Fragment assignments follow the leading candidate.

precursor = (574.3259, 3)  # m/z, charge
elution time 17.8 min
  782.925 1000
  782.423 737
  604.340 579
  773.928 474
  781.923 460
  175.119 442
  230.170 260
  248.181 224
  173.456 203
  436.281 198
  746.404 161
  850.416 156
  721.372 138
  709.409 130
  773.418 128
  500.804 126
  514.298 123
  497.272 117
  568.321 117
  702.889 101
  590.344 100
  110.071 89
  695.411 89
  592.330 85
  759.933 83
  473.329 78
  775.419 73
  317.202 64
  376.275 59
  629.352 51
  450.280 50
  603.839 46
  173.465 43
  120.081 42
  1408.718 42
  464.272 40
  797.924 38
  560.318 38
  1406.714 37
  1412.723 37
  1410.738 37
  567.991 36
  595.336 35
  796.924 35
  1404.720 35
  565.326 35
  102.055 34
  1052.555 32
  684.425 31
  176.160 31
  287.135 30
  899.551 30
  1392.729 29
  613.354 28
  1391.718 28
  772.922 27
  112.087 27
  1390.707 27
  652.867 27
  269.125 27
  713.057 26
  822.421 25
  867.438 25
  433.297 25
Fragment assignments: 175.119 (y1), 514.298 (y4), 436.281 (y5++), 500.804 (y6++), 565.326 (y7++), 629.352 (y8++), 702.889 (y9++), 317.202 (b1), 464.272 (b2), 592.330 (b3), 721.372 (b4), 850.416 (b5), 604.340 (b6++), 652.867 (b7++), 709.409 (b8++), 773.928 (b9++), 287.135 (y2-NH3), 497.272 (y4-NH3), 595.336 (b6-H2O++), 822.421 (a5), 568.321 (prec-H2O+++), 102.055 (E immonium), 112.087 (R-NH3 immonium), 120.081 (F immonium), 230.170 (tag ion)
Likeliest peptide: (+229.16)-SFQEEK(+229.16)PLER - firm
Modifications: a TMT 6/10/11-plex tag on the N-terminus and a TMT 6/10/11-plex tag on K6; Formula: C71[13C]8H127N17[15N]2O23; Calculated mass: 1719.9561 Da; Precursor mass error: -0.2 ppm; Explained intensity: 44%; Bond coverage: 9 of 9; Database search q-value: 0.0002; From protein: Centrosome-associated protein ALMS1 (ALMS1, Q8TCU4); Order taken from the database: none

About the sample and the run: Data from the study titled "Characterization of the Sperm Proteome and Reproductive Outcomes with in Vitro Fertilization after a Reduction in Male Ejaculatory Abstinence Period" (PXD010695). Organism of origin: Homo sapiens. Conditions of this sample: material: sperm from semen; clinical group: normal. Protein cleavage by trypsin. Instrument and fragmentation method: Orbitrap Fusion, HCD.